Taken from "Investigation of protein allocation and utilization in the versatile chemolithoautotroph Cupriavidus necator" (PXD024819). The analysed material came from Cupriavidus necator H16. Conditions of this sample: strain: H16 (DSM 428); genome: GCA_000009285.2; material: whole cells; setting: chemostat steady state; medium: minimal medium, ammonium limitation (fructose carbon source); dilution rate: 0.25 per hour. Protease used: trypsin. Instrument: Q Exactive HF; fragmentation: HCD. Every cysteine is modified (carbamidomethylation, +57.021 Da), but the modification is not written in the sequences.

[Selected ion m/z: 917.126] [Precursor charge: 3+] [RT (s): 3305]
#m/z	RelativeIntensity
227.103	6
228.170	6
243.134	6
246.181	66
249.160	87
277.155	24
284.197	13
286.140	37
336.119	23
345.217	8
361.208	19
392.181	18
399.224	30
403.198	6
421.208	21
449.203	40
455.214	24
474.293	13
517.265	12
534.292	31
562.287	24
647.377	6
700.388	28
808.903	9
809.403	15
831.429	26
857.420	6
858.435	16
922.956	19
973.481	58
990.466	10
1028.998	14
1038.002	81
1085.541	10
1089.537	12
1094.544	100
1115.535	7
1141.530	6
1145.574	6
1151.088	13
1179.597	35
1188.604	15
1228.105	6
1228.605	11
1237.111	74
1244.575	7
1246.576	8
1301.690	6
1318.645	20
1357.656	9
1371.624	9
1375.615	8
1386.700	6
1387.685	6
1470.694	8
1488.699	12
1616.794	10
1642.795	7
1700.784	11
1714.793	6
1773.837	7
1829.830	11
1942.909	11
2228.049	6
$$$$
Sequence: IYDGLLETEVTEVQRGDMPEIDVK
Confidence: firm, 99%
Competing matches: none
Calculated mass: 2748.3528 Da; Bonds covered: 16 of 23; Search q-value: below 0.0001; From protein: Phosphoenolpyruvate synthase (ppsA, Q0KA33); Observed mass: 2748.356 Da
Labelled peaks: 227.103 -> int PE, 228.170 -> y2-H2O, 243.134 -> int LE, 246.181 -> y2, 249.160 -> a2, 277.155 -> b2, 284.197 -> int GLL, 286.140 -> int DGL, 336.119 -> int YDG, 361.208 -> y3, 392.181 -> b3, 399.224 -> int DGLL, 421.208 -> a4, 449.203 -> b4, 455.214 -> int PEID, 474.293 -> y4, 534.292 -> a5, 562.287 -> b5, 700.388 -> y6, 808.903 -> y14²⁺, 809.403 -> y14²⁺ iso1, 831.429 -> y7, 858.435 -> y15²⁺, 922.956 -> y16²⁺, 973.481 -> y17²⁺, 1028.998 -> y18-H2O²⁺, 1038.002 -> y18²⁺, 1085.541 -> y19-H2O²⁺, 1094.544 -> y19²⁺, 1151.088 -> y20²⁺, 1179.597 -> y21²⁺, 1228.105 -> y22-H2O²⁺, 1228.605 -> y22-NH3²⁺, 1237.111 -> y22²⁺, 1318.645 -> y23²⁺, 1386.700 -> y12, 1616.794 -> y14
Probably co-isolated: FAADGAIVVLCDVQEAR, charge 2, m/z 917.46; its peaks: 990.466 -> y8, 1089.537 -> y9, 1188.604 -> y10, 1301.690 -> y11